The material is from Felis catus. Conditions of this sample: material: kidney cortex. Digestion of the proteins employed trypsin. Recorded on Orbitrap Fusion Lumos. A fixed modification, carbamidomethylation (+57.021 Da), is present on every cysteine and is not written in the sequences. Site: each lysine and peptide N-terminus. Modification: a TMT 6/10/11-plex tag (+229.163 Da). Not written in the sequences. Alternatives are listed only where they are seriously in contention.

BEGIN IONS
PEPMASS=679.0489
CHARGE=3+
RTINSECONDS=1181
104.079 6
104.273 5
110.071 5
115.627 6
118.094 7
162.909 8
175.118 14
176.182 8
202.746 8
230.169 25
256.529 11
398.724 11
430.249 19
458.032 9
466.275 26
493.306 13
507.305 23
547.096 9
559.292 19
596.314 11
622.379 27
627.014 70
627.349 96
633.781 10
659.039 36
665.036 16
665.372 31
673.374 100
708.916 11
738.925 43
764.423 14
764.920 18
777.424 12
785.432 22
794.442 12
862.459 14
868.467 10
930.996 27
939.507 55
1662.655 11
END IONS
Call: AEEPKPESSRPPPR
Probability: 0.99
Formula: C83[13C]8H149N23[15N]2O27
Bonds covered: 7 of 13
Protein match: Ubiquinone biosynthesis protein (COQ9, A0ABI7VW78)
Location: 166-179
Residues whose order the peaks leave open: A1-E2, P4-K5, P6-E7
Explained peaks:
  175.118 y(1)
  230.169 tag ion
  398.724 y(7)++
  430.249 b(2)
  466.275 y(4)
  507.305 b(5)++
  559.292 b(3)
  622.379 y(5)
  673.374 precursor-NH3+++
  738.925 y(11)++
  785.432 b(10)++
  794.442 y(12)-H2O++